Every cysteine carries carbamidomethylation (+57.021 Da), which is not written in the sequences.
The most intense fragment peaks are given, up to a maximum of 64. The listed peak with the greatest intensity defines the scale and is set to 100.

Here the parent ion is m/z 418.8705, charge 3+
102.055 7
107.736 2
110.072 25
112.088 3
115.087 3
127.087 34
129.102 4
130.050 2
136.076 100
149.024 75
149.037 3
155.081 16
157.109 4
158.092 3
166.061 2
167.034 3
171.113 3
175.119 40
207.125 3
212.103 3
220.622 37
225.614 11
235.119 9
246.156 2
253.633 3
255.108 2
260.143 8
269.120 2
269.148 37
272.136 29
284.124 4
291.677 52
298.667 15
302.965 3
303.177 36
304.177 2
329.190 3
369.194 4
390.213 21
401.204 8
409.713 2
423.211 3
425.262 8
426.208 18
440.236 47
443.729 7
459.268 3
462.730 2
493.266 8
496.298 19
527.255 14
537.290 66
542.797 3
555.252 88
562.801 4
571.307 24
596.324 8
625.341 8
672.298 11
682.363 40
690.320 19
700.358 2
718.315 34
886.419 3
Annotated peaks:
102.06 imm. E
110.07 imm. H
112.09 imm. R-NH3
127.09 int. PG-CO
136.08 imm. Y
155.08 int. PG
157.11 y1-H2O
158.09 y1-NH3
175.12 y1
207.13 int. PH-CO
220.62 y4^2
235.12 int. PH
246.16 y2
255.11 b2-NH3
269.15 y5^2
272.14 b2
284.12 int. PGE
303.18 y3
423.21 y4-NH3
426.21 b4
440.24 y4
527.26 a5
537.29 y5
555.25 b5
690.32 a6
700.36 y6
718.32 b6
886.42 y8
Peptide: RDPGEYPHGAR - 99%
PTMs: none; Molecular formula: C53H79N19O17; Calculated monoisotopic mass: 1253.5901 Da; Mass error: -0.4 ppm; Share of listed intensity explained: 64%; Bond coverage: 9 of 10; Protein match: Molecular chaperone GrpE (Heat shock protein) (FRAAL5894, Q0RDF0); Neutral mass: 1253.590 Da; Residues whose order the peaks leave open: R1-D2

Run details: The sample analysed here came from Frankia alni ACN14a. Enzymatic digestion was performed using trypsin. The mass spectrometer was Q Exactive.